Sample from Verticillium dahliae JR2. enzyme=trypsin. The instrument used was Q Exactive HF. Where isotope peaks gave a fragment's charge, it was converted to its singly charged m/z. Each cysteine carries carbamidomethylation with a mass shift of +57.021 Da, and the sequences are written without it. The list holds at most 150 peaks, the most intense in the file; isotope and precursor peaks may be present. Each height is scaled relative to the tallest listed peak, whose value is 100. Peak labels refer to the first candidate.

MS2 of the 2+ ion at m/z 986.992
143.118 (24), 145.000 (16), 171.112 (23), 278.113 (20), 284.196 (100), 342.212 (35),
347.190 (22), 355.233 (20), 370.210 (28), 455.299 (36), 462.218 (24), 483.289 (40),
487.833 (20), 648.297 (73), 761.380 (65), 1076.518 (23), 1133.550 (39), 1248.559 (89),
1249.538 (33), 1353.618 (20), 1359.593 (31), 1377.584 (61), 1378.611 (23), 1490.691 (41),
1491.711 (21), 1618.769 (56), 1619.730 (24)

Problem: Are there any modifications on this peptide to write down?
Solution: Yes, the peptide is modified: deamidation on N9.

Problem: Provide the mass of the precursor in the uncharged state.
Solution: Applying (m/z − 1.00728) × 2 yields 1971.969 Da.

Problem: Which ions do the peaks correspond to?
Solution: 347.190 y3, 462.218 y4, 648.297 y5, 761.380 y6, 1076.518 y9, 1133.550 y10, 1248.559 y11, 1490.691 y13, 1618.769 y15, 171.112 b2, 284.196 b3, 355.233 b4, 483.289 b6, 1359.593 y12-H2O, 143.118 a2, 455.299 a6

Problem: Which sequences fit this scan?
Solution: GIIAGALEN(+0.98)GSLDLWDAEK (high, 99%)

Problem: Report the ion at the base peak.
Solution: It is b3 at m/z 284.196: the first 3 residues (GII), charge 1+.